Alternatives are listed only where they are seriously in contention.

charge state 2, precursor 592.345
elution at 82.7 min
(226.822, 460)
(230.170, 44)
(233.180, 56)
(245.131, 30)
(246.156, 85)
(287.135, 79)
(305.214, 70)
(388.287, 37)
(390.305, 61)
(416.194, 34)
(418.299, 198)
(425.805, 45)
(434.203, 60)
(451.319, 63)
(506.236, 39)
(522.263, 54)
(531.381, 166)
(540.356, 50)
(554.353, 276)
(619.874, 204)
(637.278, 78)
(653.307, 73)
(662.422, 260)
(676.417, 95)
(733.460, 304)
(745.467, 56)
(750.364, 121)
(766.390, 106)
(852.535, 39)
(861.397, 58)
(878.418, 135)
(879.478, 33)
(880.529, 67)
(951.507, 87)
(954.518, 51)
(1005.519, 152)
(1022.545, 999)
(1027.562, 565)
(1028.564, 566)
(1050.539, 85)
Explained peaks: 522.263 (y4); 653.307 (y5 +M); 766.390 (y6 +L); 418.299 (b1 +[+304.2071]-L); 531.381 (b2 +L); 662.422 (b3 +M); 733.460 (b4 +A); 880.529 (b5 +F); 287.135 (y2-NH3); 434.203 (y3-NH3); 390.305 (a1); 852.535 (a5); 305.214 (tag ion)
Proposed peptide: [+304.2071]-LLMAFER
How sure: 0.98
Theoretical neutral mass: 1182.6756 Da; Intensity explained: 25%; Bonds covered: 5 of 6; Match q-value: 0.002; Protein: NADH:ubiquinone reductase (non-electrogenic) (ndh, Q6MQX0); Protein positions: 142-148; Species: Bdellovibrio bacteriovorus; Neutral mass: 1182.675 Da; Stretches of unproven order: E6-R7

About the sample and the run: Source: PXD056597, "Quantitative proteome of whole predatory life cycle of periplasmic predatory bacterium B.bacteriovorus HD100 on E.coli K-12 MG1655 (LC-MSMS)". The sample comes from Bdellovibrio bacteriovorus HD100. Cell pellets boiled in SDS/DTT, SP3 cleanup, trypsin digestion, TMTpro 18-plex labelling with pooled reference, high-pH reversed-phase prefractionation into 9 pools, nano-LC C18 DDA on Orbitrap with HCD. Sample details: strain: HD100 and K-12 MG1655; material: cell pellet; genotype: wild type; medium: Ca/HEPES buffer. Digestion was done with trypsin. Note that the instrument was Orbitrap Fusion Lumos.